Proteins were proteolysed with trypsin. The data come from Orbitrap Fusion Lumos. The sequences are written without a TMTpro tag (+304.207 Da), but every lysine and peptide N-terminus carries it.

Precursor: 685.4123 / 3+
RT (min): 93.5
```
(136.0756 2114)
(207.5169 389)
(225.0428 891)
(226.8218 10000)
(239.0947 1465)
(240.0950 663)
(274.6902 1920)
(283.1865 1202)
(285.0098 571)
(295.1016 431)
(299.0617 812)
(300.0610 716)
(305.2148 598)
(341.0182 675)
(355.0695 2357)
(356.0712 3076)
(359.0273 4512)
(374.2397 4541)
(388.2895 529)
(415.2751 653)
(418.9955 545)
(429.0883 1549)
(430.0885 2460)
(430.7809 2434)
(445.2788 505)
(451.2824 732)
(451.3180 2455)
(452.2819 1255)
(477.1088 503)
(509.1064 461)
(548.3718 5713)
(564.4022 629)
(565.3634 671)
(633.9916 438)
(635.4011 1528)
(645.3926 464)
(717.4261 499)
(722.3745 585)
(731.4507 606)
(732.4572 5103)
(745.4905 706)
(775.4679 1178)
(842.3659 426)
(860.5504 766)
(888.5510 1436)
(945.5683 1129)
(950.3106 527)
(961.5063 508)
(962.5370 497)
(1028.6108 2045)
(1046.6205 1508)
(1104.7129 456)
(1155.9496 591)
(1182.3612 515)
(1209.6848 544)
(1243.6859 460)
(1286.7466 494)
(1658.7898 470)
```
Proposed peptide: FLD[-18.0106]ILGTYIPSPK
Probability: 0.90
Modifications: dehydration on D3
Chemical formula: C87[13C]14H158N16[15N]4O24
Error: +2.0 ppm
Backbone bonds with an ion: 11 of 12
From protein: Small ribosomal subunit protein bS16 (rpsP, P62227)
Position in protein: 33-45
Organism: Bdellovibrio bacteriovorus
Neutral mass: 2053.215 Da
Order taken from the database: D3-I4
Peaks accounted for:
```
(136.0756 2114) [immonium Y]
(207.5169 389) [?]
(225.0428 891) [?]
(226.8218 10000) [?]
(239.0947 1465) [?]
(240.0950 663) [?]
(274.6902 1920) [y2 2+]
(283.1865 1202) [?]
(285.0098 571) [?]
(295.1016 431) [?]
(299.0617 812) [?]
(300.0610 716) [?]
(305.2148 598) [tag ion]
(341.0182 675) [?]
(355.0695 2357) [?]
(356.0712 3076) [?]
(359.0273 4512) [?]
(374.2397 4541) [?]
(388.2895 529) [?]
(415.2751 653) [?]
(418.9955 545) [?]
(429.0883 1549) [?]
(430.0885 2460) [?]
(430.7809 2434) [?]
(445.2788 505) [?]
(451.2824 732) [?]
(451.3180 2455) [y1]
(452.2819 1255) [b1]
(477.1088 503) [?]
(509.1064 461) [?]
(548.3718 5713) [y2]
(564.4022 629) [?]
(565.3634 671) [b2]
(633.9916 438) [?]
(635.4011 1528) [y3]
(645.3926 464) [?]
(717.4261 499) [?]
(722.3745 585) [?]
(731.4507 606) [?]
(732.4572 5103) [y4]
(745.4905 706) [?]
(775.4679 1178) [b4]
(842.3659 426) [?]
(860.5504 766) [a5]
(888.5510 1436) [b5]
(945.5683 1129) [b6]
(950.3106 527) [?]
(961.5063 508) [?]
(962.5370 497) [?]
(1028.6108 2045) [b7-H2O]
(1046.6205 1508) [b7]
(1104.7129 456) [?]
(1155.9496 591) [?]
(1182.3612 515) [?]
(1209.6848 544) [b8]
(1243.6859 460) [?]
(1286.7466 494) [?]
(1658.7898 470) [?]
```